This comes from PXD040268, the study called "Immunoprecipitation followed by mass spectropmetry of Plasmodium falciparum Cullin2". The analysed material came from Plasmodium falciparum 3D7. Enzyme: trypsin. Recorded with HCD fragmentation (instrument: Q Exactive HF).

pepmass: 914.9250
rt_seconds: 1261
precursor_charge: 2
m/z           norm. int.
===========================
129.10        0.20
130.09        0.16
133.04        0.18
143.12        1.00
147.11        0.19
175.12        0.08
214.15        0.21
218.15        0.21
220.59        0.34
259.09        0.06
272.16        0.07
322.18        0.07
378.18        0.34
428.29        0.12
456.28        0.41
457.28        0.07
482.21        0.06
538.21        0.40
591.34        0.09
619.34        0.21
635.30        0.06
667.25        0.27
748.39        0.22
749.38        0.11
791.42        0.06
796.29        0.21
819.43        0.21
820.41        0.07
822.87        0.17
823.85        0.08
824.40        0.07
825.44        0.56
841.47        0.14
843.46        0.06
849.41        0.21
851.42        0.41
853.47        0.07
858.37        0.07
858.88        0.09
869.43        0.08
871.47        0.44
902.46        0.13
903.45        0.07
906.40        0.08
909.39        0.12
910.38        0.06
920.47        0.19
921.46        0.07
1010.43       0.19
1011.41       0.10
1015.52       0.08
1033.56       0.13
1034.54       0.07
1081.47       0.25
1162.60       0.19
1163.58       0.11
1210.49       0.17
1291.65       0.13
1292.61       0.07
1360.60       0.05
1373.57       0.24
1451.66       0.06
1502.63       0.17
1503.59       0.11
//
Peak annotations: b4 at 456.28, y4 at 538.21, y3 at 378.18, y5 at 667.25, y9 at 1081.47, y11 at 1373.57, b6 at 748.39, y2 at 218.15, int(AK(+14.02)) at 214.15, b5 at 619.34, y6 at 796.29, b7 at 819.43, y1-H2O at 129.10, y1 at 147.11, b8 at 920.47, y8 at 1010.43, b10 at 1162.60, immonium C(cam) at 133.04, y12 at 1502.63, y10 at 1210.49, y13(2+) at 822.87, y1-NH3 at 130.09, b11 at 1291.65, b8-H2O at 902.46, b9 at 1033.56, y7 at 909.39, a4 at 428.29, y14(2+) M+1 at 858.88, precursor-NH3(2+) at 906.40, y14(2+) at 858.37, int(K(+14.02)E) at 272.16, b8-NH3 at 903.45, b12 at 1451.66, int(EE) at 259.09
Peptide call: LAK(+14.02)EYEATLEEC(+57.02)C(+57.02)AK
Match confidence: high
Close rivals: none close
Elemental formula: C77H125N19O28S2 | Error: -1.6 ppm | Matched intensity: 56% | Bond coverage: 14 of 14 | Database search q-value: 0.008 | Protein: Albumin (ALB, P02769) | Residues: 372-386 | Precursor neutral mass: 1827.835 Da | Residues whose order the peaks leave open: none